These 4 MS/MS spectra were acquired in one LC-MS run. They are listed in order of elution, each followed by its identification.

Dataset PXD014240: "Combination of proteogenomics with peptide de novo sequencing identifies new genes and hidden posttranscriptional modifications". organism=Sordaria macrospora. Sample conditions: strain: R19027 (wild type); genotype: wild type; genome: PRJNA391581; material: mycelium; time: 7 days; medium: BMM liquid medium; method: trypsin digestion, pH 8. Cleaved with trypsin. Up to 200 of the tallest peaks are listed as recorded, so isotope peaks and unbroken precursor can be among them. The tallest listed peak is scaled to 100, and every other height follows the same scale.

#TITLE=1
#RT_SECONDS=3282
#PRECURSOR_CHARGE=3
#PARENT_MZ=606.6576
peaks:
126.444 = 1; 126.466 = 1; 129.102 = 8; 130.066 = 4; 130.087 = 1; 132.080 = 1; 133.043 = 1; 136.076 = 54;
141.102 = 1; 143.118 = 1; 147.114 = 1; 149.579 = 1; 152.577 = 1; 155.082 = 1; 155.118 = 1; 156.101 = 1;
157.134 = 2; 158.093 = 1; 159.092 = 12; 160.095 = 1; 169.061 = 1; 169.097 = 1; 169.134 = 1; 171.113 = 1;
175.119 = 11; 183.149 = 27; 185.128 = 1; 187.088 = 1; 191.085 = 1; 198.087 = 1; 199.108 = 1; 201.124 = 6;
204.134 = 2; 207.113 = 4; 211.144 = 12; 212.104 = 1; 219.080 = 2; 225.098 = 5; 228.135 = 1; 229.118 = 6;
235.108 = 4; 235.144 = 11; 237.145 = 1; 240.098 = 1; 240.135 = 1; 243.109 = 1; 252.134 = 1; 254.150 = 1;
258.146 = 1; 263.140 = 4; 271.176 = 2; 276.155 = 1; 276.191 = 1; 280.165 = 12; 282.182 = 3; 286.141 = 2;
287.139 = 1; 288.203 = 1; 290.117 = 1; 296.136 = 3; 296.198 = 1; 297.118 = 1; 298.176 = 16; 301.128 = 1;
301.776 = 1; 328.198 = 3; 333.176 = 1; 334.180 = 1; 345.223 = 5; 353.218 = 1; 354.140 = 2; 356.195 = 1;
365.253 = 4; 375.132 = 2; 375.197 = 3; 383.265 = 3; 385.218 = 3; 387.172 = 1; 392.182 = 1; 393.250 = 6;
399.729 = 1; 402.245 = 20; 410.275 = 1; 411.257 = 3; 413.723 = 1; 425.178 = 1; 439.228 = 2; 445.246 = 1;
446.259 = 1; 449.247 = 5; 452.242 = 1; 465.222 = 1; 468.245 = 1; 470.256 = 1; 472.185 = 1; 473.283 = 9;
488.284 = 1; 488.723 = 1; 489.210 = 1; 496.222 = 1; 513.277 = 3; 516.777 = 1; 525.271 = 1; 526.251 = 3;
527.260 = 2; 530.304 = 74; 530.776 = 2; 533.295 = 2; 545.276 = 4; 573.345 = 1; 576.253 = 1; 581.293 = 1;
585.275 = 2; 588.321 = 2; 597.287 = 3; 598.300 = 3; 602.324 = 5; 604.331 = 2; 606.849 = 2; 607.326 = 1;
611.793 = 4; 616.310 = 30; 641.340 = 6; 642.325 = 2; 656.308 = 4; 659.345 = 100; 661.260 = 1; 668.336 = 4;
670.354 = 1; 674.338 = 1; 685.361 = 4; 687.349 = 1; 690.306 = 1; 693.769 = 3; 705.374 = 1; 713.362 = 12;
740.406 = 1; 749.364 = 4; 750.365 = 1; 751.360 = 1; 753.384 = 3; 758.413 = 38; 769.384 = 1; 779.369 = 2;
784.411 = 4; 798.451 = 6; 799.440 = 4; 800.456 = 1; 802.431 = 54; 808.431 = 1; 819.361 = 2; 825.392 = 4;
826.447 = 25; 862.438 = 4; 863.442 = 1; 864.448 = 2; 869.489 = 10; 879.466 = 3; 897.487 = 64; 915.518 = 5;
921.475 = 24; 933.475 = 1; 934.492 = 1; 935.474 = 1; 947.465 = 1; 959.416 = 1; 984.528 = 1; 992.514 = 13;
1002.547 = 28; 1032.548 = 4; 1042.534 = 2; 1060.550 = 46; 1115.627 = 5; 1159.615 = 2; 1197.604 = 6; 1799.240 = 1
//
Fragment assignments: {"175.119": "y1 +R", "288.203": "y2 +I", "345.223": "y3 +G", "402.245": "y4 +G", "473.283": "y5 +A", "237.145": "y5++", "530.304": "y6 +G", "659.345": "y7 +E", "758.413": "y8 +V", "921.475": "y9 +Y", "992.514": "y10 +A", "545.276": "b5", "616.310": "b6 +A", "713.362": "b7 +P", "826.447": "b8 +I", "413.723": "b8++", "897.487": "b9 +A", "449.247": "b9++", "1060.550": "b10 +Y", "530.776": "b10++", "1159.615": "b11 +V", "158.093": "y1-NH3", "271.176": "y2-NH3", "328.198": "y3-NH3", "385.218": "y4-NH3", "513.277": "y6-NH3", "641.340": "y7-H2O", "642.325": "y7-NH3", "740.406": "y8-H2O", "452.242": "y9-H2O++", "356.195": "b3-NH3", "207.113": "b4-NH3++", "598.300": "b6-H2O", "808.431": "b8-H2O", "879.466": "b9-H2O", "1042.534": "b10-H2O", "798.451": "a8", "869.489": "a9", "1032.548": "a10", "141.102": "internal AP-CO", "143.118": "internal GI-CO", "157.134": "internal IA-CO", "169.097": "internal AP", "171.113": "internal GI", "185.128": "internal IA", "201.124": "internal VE-CO", "228.135": "internal GGI", "229.118": "internal VE", "235.108": "internal AY", "235.144": "internal YV-CO", "243.109": "internal GAGG", "263.140": "internal YV", "282.182": "internal API", "286.141": "internal VEG", "353.218": "internal APIA", "375.132": "internal MGDA", "392.182": "internal YVE", "445.246": "internal PIAY", "136.076": "Imm-Y"}
Proposed peptide: KIMGDAPIAYVEGAGGIR
Conf.: 0.99
Alternatives: -
Apparently also in the isolation window: PISIPTASLEGK (2+, m/z 606.85): y1 147.114, y2 204.134, b2 211.144, b3 298.176, y3 333.176, b4 411.257, y4 446.259, y5 533.295, y6 604.331, y7 705.374, y8 802.431, y9 915.518, y10 1002.547, y11 1115.627

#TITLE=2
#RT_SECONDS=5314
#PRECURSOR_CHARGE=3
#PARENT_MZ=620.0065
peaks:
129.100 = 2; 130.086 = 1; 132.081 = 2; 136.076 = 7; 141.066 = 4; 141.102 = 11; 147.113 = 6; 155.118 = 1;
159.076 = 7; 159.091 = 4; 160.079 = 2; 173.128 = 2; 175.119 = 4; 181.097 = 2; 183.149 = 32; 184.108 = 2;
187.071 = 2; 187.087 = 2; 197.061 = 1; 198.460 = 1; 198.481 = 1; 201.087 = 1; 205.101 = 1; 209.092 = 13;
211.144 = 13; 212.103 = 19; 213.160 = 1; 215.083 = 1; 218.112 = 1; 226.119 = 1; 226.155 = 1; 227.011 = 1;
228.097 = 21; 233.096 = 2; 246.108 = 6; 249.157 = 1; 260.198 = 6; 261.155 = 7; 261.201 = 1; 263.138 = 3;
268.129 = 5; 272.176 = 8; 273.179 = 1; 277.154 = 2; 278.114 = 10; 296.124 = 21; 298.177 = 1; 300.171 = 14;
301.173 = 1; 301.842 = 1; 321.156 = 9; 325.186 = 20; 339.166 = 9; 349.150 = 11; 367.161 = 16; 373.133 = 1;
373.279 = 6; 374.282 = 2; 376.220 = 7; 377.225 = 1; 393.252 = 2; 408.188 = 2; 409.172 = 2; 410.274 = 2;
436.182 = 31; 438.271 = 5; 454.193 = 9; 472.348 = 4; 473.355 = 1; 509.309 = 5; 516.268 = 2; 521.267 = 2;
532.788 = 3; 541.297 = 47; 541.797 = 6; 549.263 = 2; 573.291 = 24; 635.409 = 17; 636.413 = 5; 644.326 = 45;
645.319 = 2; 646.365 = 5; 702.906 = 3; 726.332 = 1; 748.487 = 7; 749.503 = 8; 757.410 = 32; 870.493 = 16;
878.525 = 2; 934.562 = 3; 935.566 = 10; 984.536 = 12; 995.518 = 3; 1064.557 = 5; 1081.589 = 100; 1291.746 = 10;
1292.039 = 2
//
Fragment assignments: {"175.119": "y1 +R", "516.268": "y4 +GHF", "573.291": "y5 +G", "644.326": "y6 +A", "757.410": "y7 +L", "870.493": "y8 +L", "984.536": "y9 +N", "1081.589": "y10 +P", "541.297": "y10++", "646.365": "y12++ +PI", "702.906": "y13++ +I", "209.092": "b2 +(pyro)-QP", "296.124": "b3 +S", "367.161": "b4 +A", "454.193": "b5 +S", "1064.557": "y10-NH3", "532.788": "y10-NH3++", "278.114": "b3-H2O", "349.150": "b4-H2O", "436.182": "b5-H2O", "549.263": "b6-H2O", "181.097": "a2", "268.129": "a3", "339.166": "a4", "141.066": "internal SA-H2O", "159.076": "internal SA", "183.149": "internal IP-CO", "184.108": "internal PN-CO", "211.144": "internal IP", "212.103": "internal PN", "228.097": "internal SAS-H2O", "246.108": "internal SAS", "298.177": "internal SIP", "325.186": "internal IPN", "438.271": "internal IPNL", "509.309": "internal PNLLA", "541.797": "y10++ isotope"}
Proposed peptide: (pyro)-QPSASIPIPNLLAGGHFR
Conf.: 0.99
Alternatives: -
Apparently also in the isolation window: LWMTSDSTGEIYVLLK (3+, m/z 619.32): y1 147.113, y2 260.198, b2 300.171, y3 373.279, y4 472.348, y5 635.409, y8 934.562

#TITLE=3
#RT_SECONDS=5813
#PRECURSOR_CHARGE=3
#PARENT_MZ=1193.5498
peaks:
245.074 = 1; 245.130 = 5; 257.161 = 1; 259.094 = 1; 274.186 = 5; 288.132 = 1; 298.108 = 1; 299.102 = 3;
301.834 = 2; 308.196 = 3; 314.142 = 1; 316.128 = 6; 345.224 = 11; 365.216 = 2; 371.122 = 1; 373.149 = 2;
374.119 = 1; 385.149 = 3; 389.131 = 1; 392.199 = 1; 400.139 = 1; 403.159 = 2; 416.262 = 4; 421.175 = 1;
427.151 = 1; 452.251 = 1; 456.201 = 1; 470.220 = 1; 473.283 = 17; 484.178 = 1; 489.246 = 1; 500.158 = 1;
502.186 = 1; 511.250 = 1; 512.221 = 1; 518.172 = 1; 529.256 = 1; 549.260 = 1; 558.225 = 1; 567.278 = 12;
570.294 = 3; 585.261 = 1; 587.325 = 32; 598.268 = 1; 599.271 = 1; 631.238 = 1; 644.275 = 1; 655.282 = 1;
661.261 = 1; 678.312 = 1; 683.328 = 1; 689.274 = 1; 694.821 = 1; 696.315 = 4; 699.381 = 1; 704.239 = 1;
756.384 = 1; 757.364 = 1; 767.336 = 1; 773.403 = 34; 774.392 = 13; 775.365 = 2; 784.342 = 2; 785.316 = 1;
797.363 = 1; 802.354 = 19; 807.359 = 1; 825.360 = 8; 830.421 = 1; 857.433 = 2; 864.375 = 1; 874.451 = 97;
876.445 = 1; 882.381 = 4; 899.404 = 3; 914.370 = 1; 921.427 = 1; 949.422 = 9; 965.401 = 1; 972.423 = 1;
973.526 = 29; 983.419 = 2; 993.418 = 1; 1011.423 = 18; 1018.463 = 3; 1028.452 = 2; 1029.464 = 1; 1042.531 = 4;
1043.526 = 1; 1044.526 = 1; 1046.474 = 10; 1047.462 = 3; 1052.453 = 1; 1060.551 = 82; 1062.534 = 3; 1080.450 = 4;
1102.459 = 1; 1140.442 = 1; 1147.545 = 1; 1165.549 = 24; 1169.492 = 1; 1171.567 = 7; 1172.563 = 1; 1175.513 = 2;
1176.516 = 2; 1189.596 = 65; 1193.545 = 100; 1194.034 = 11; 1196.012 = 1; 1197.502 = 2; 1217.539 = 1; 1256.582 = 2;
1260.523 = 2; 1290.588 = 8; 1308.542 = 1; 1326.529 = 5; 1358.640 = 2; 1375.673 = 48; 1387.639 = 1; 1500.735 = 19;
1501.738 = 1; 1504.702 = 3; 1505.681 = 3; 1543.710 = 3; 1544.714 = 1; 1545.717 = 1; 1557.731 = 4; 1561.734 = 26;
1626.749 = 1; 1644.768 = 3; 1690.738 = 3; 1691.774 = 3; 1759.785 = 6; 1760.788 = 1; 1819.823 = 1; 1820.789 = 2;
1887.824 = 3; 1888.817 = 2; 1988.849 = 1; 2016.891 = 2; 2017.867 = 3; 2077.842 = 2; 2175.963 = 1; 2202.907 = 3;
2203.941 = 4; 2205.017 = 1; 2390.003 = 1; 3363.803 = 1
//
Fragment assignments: {"274.186": "y2 +VR", "345.224": "y3 +A", "416.262": "y4 +A", "473.283": "y5 +G", "587.325": "y6 +N", "773.403": "y7 +W", "874.451": "y8 +T", "973.526": "y9 +V", "1060.551": "y10 +S", "1189.596": "y11 +E", "1375.673": "y12 +W", "1504.702": "y13 +E", "1561.734": "y14 +G", "1819.823": "y16 +EE", "245.130": "b2 +LM", "392.199": "b3 +F", "802.354": "b7", "899.404": "b8 +P", "1046.474": "b9 +F", "1290.588": "b11 +FP", "1387.639": "b12 +P", "1500.735": "b13 +L", "1557.731": "b14 +G", "1644.768": "b15 +S", "1759.785": "b16 +D", "2017.867": "b18 +EE", "2203.941": "b20 +GE", "257.161": "y2-NH3", "570.294": "y6-NH3", "756.384": "y7-NH3", "857.433": "y8-NH3", "1042.531": "y10-H2O", "1171.567": "y11-H2O", "1358.640": "y12-NH3", "1543.710": "y14-H2O", "784.342": "b7-H2O", "1028.452": "b9-H2O", "2175.963": "a20", "1193.545": "precursor+++", "259.094": "internal EE", "288.132": "internal TW", "308.196": "internal PPL", "314.142": "internal NGAA", "316.128": "internal EW", "365.216": "internal PPLG", "373.149": "internal GEW", "374.119": "internal DEE", "385.149": "internal WES-H2O", "389.131": "internal GSDE", "403.159": "internal WES", "452.251": "internal PPLGS", "470.220": "internal PLGSD", "489.246": "internal PFFP", "529.256": "internal HPFF", "567.278": "internal PPLGSD", "699.381": "internal PFFPPL", "1029.464": "b9-H2O isotope", "1043.526": "y10-H2O isotope", "1172.563": "y11-H2O isotope", "1501.738": "b13 isotope", "1544.714": "y14-H2O isotope", "1545.717": "y14-H2O 2nd isotope", "1760.788": "b16 isotope"}
Proposed peptide: LMFGTDHPFFPPLGSDEEGEWESVTWNGAAVR
Conf.: 0.99
Alternatives: -

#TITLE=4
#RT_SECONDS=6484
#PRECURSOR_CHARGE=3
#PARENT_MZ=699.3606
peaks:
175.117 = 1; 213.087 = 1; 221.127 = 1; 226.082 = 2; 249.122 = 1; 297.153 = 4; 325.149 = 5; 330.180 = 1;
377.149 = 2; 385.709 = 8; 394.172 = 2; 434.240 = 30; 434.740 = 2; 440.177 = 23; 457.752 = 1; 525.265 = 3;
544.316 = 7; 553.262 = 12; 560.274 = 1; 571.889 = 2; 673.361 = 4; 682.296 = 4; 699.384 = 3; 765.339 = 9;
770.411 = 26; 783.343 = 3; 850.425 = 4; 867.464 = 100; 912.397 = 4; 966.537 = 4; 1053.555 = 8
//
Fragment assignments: {"175.117": "y1 +R", "544.316": "y4 +IQQ", "673.361": "y5 +E", "770.411": "y6 +P", "385.709": "y6++", "867.464": "y7 +P", "434.240": "y7++", "966.537": "y8 +V", "1053.555": "y9 +S", "226.082": "b2 +(pyro)-QN", "325.149": "b3 +V", "440.177": "b4 +D", "553.262": "b5 +L", "682.296": "b6 +E", "783.343": "b7 +T", "850.425": "y7-NH3", "765.339": "b7-H2O", "912.397": "b8-H2O", "297.153": "a3", "525.265": "a5", "221.127": "internal TF-CO", "249.122": "internal TF", "434.740": "y7++ isotope"}
Proposed peptide: (pyro)-QNVDLETFLSVPPEIQQR
Conf.: 0.99
Alternatives: -